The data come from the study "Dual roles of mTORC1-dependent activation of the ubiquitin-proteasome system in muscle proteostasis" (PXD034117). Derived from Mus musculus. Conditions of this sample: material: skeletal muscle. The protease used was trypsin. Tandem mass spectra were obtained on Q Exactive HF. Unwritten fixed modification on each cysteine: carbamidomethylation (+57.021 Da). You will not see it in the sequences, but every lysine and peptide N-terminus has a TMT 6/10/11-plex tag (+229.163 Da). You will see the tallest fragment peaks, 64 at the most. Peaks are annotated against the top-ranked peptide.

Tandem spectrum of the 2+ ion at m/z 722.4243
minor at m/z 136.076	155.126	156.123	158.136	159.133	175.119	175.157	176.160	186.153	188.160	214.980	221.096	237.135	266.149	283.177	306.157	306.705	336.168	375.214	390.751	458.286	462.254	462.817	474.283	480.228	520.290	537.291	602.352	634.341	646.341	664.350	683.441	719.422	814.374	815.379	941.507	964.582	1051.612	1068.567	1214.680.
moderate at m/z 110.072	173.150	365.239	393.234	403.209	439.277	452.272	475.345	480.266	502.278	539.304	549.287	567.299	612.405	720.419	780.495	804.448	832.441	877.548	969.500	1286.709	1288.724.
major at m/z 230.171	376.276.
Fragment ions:
| m/z | ion |
|---|---|
| 376.276 | y1+ +K |
| 475.345 | y2+ +V |
| 612.405 | y3+ +H |
| 683.441 | y4+ +A |
| 780.495 | y5+ +P |
| 390.751 | y5++ |
| 877.548 | y6+ +P |
| 439.277 | y6++ |
| 964.582 | y7+ +S |
| 1051.612 | y8+ +S |
| 393.234 | b1+ +Y |
| 480.266 | b2+ +S |
| 567.299 | b3+ +S |
| 664.350 | b4+ +P |
| 832.441 | b6+ +PA |
| 969.500 | b7+ +H |
| 1068.567 | b8+ +V |
| 474.283 | y7-NH3++ |
| 462.254 | b2-H2O+ |
| 549.287 | b3-H2O+ |
| 646.341 | b4-H2O+ |
| 365.239 | a1+ |
| 452.272 | a2+ |
| 539.304 | a3+ |
| 804.448 | a6+ |
| 941.507 | a7+ |
| 237.135 | int. HV |
| 266.149 | int. PPA |
| 306.157 | int. PAH |
| 403.209 | int. PPAH |
| 502.278 | int. PPAHV |
| 110.072 | imm. H |
| 136.076 | imm. Y |
| 230.171 | cleaved tag |
Candidate sequences:
  YSSPPAHVK | 99%
Mods: only the fixed ones; Molecular formula: C61[13C]8H108N14[15N]2O17; Calculated mass: 1442.8287 Da; Mass error: +3.7 ppm; Cleavages seen: 8 of 8; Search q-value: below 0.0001; Protein: Titin (Ttn, A2ASS6); Residues: 33931-33939